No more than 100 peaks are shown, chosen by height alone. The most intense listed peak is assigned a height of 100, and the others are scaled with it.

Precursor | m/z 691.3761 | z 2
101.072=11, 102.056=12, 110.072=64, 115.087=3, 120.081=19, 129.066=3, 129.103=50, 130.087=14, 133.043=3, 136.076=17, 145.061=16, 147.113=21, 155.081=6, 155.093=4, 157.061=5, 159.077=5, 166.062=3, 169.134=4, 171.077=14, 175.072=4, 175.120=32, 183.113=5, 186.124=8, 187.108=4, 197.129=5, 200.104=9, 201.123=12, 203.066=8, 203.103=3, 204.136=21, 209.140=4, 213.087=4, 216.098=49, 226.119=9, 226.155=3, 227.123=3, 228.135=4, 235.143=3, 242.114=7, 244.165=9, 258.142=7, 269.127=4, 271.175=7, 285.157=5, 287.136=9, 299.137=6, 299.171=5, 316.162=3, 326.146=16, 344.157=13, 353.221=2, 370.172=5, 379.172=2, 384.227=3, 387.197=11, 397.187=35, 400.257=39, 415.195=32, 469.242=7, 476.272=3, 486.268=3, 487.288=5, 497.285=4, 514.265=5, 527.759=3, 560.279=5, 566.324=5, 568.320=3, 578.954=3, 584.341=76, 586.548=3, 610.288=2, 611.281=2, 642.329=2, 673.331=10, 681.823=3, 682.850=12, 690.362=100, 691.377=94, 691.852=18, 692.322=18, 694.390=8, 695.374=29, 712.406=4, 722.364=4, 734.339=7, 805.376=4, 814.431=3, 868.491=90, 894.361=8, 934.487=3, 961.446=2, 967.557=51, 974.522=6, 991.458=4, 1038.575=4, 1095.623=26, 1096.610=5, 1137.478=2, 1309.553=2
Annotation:
| m/z | ion |
|---|---|
| 147.113 | y_1 +K |
| 204.136 | y_2 +G |
| 400.257 | y_4 +PV |
| 487.288 | y_5 +S |
| 584.341 | y_6 +P |
| 712.406 | y_7 +Q |
| 868.491 | y_9 +GV |
| 967.557 | y_10 +V |
| 1095.623 | y_12 +GA |
| 145.061 | b_2 +SG |
| 216.098 | b_3 +A |
| 287.136 | b_4 +A |
| 344.157 | b_5 +G |
| 415.195 | b_6 +A |
| 514.265 | b_7 +V |
| 129.103 | y_1-H2O |
| 130.087 | y_1-NH3 |
| 186.124 | y_2-H2O |
| 187.108 | y_2-NH3 |
| 694.390 | y_7-H2O |
| 695.374 | y_7-NH3 |
| 269.127 | b_4-H2O |
| 326.146 | b_5-H2O |
| 397.187 | b_6-H2O |
| 316.162 | a_5 |
| 387.197 | a_6 |
| 486.268 | a_7 |
| 691.377 | precursor^2+ |
| 129.066 | int. GA |
| 169.134 | int. PV-CO |
| 197.129 | int. PV |
| 200.104 | int. GAA |
| 226.119 | int. QP |
| 228.135 | int. VQ |
| 285.157 | int. GVQ |
| 299.171 | int. AGAV |
| 384.227 | int. VGVQ |
| 101.072 | imm Q |
| 227.123 | int. QP 13C |
Leading candidate: SGAAGAVGVQPSPVGK
P(correct): 99%
Alternative assignments: none
Elemental formula: C59H100N18O20
Monoisotopic mass: 1380.7361 Da
Backbone bonds with an ion: 12 of 15
Protein: Uncharacterized protein (Tb03.26J7.210, Q580M8)
Taxon: Trypanosoma brucei
Neutral mass: 1380.738 Da
Residues whose order the peaks leave open: S1-G2, G8-V9, P13-V14

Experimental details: Taxonomy: Trypanosoma brucei. Conditions of this sample: material: cells; time: bloodstream form. The digest was prepared with trypsin. The mass spectrometer was Q Exactive. These are deconvoluted peaks, so an ion of higher charge, the precursor included, can appear at its 1+ m/z.